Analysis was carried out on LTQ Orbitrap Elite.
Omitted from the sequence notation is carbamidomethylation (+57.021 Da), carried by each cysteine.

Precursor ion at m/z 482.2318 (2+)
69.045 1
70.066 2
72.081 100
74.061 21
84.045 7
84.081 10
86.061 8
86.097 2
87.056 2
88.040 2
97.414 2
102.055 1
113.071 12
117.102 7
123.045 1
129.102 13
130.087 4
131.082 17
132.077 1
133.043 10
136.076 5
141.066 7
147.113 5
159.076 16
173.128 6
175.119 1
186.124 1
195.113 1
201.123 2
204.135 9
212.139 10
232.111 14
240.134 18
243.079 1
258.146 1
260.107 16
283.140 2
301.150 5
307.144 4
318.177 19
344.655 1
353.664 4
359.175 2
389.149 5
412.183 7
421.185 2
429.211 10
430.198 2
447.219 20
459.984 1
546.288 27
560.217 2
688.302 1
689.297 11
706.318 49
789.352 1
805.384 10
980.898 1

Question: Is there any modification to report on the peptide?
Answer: No reportable modification.

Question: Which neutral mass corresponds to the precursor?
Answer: 962.449 Da, which is the difference m/z − 1.00728 multiplied by 2.

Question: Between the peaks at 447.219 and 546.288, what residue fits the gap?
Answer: Spacing 99.069 -> valine (V), residue mass 99.068.

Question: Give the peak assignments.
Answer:
147.113 y1 +K
204.135 y2 +G
318.177 y3 +N
447.219 y4 +E
546.288 y5 +V
706.318 y6 +C
353.664 y6^2
805.384 y7 +V
159.076 b2 +GT
258.146 b3 +V
129.102 y1-H2O
130.087 y1-NH3
186.124 y2-H2O
301.150 y3-NH3
429.211 y4-H2O
430.198 y4-NH3
688.302 y6-H2O
689.297 y6-NH3
344.655 y6-H2O^2
141.066 b2-H2O
240.134 b3-H2O
131.082 a2
173.128 int TV-CO
201.123 int TV
232.111 int VC-CO
260.107 int VC
359.175 int VCV
389.149 int CVE
72.081 imm(V)
74.061 imm(T)
84.045 imm(E-H2O)
84.081 imm(K-NH3)
87.056 imm(N)
102.055 imm(E)
133.043 imm(C(cam))

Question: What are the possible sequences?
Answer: {"GTVCVENGK": 0.99}

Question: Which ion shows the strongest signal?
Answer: Peak at m/z 72.081, assigned imm(V): the immonium ion of valine.

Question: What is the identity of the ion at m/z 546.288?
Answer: The ion y5 gives the peak at m/z 546.288; it corresponds to the last 5 residues (VENGK), charge 1+.

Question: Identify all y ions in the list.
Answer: y1, y2, y3, y4, y5, y6 and y7.

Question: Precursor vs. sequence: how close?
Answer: The theoretical value, m/z 482.2318, yields a relative error of -0.1 ppm.